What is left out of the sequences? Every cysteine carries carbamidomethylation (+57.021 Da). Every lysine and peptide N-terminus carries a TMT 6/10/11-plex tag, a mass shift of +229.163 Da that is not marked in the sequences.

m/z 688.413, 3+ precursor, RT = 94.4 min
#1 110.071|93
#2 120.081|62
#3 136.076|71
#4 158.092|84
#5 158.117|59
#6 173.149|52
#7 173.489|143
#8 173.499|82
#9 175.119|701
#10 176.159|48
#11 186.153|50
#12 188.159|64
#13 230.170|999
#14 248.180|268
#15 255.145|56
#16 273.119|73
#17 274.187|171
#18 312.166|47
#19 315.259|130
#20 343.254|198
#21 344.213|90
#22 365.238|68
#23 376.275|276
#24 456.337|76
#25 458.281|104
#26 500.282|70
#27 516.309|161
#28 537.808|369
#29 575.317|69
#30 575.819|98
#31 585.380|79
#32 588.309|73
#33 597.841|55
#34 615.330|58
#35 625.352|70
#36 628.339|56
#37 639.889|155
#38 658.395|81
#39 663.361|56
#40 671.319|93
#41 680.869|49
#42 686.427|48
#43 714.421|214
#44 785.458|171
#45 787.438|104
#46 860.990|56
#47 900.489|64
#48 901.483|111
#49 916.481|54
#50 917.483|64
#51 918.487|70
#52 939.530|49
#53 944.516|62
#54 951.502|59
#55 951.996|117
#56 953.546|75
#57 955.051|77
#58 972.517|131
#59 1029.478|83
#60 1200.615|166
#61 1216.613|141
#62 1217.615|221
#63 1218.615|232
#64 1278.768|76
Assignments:
- 175.12: y1
- 274.19: y2
- 500.28: y4
- 1278.77: y10
- 639.89: y10^2
- 860.99: y14^2
- 343.25: b1
- 456.34: b2
- 585.38: b3
- 714.42: b4
- 785.46: b5
- 939.53: b7
- 158.09: y1-NH3
- 315.26: a1
- 686.43: a4
- 230.17: cleaved tag
Interpretation: IIEEAPGPGIKPEVR
Confidence in the match: high
Other candidates: n/a
Mods: only the fixed ones
Explained intensity: 40%
Bond coverage: 9 of 14
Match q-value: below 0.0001
Order taken from the database: P6-G7, P8-K11, P12-E13

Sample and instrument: Taxon: Sus scrofa domesticus. The digesting enzyme was trypsin. Data were collected with HCD fragmentation on Orbitrap Fusion.